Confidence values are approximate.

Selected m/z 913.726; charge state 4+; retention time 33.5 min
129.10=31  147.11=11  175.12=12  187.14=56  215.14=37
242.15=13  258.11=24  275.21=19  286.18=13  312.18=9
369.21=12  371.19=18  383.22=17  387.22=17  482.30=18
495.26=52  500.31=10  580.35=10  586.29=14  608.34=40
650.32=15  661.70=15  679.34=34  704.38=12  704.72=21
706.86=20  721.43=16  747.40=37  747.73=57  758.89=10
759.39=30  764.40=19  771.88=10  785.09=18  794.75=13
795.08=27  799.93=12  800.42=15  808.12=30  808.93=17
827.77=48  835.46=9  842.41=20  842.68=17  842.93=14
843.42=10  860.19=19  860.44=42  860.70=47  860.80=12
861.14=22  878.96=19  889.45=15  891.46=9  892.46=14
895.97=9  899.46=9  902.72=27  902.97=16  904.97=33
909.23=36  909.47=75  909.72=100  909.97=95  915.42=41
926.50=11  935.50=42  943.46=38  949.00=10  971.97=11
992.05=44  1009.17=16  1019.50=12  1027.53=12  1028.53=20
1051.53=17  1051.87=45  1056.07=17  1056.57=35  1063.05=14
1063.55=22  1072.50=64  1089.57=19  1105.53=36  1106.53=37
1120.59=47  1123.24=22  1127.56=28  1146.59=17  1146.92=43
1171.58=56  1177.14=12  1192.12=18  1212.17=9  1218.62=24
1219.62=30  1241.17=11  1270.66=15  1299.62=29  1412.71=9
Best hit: TLATIKEQNGDVKEAASILQELQVETYGSMEKK (confidence 99%)
Mods: none
Chemical formula: C157H263N41O56S
Calculated monoisotopic mass: 3650.8713 Da
From protein: 26S proteasome non-ATPase regulatory subunit 12 (PSMD12, O00232)
Taxon: Homo sapiens
Neutral mass: 3650.875 Da
Order not shown by the fragments: T1-L2, K6-G10, D11-V12, A16-S17, G28-E31
Peak labels: 129.10 y1-H2O, 147.11 y1, 187.14 a2, 215.14 b2, 242.15 internal LQ, 258.11 internal EQ, 275.21 y2, 286.18 b3, 369.21 b4-H2O, 371.19 internal LQE, 387.22 b4, 482.30 b5-H2O, 500.31 b5, 586.29 y10 2+, 650.32 y11 2+, 661.70 b19 3+, 679.34 y6, 704.38 b20 3+, 704.72 b20 3+ M+1, 706.86 y12 2+, 747.40 b21 3+, 747.73 b21 3+ M+1, 764.40 b14 2+, 785.09 b22 3+, 794.75 y21 3+, 795.08 y21 3+ M+1, 799.93 b15 2+, 800.42 b15 2+ M+1, 842.41 y7, 860.19 y31 4+, 860.44 y31 4+ M+1, 860.70 y31 4+ M+2, 860.80 b24 3+, 861.14 b24 3+ M+1, 878.96 b17 2+, 909.23 precursor-H2O 4+, 909.47 precursor-NH3 4+, 909.72 precursor-NH3 4+ M+1, 909.97 precursor-NH3 4+ M+2, 926.50 b18-H2O 2+, 935.50 b18 2+, 943.46 y8, 992.05 b19 2+, 1027.53 y18 2+, 1051.53 y28 3+, 1051.87 y28 3+ M+1, 1056.07 b20 2+, 1056.57 b10, 1063.05 y19 2+, 1063.55 y19 2+ M+1, 1072.50 y9, 1120.59 b21 2+, 1127.56 y20 2+, 1146.59 y31 3+, 1146.92 y31 3+ M+1, 1177.14 b22 2+, 1241.17 b23 2+, 1270.66 b12, 1299.62 y11, 1412.71 y12

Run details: The sample was sourced from Homo sapiens. Experimental condition: clinical group: histologically normal; time: fetal; material: ovary; extract: basic reversed-phase peptide fractionation; method: basic reversed-phase fractionation, LTQ Orbitrap Velos; fraction: 21. Digest: trypsin. Frag. method: HCD.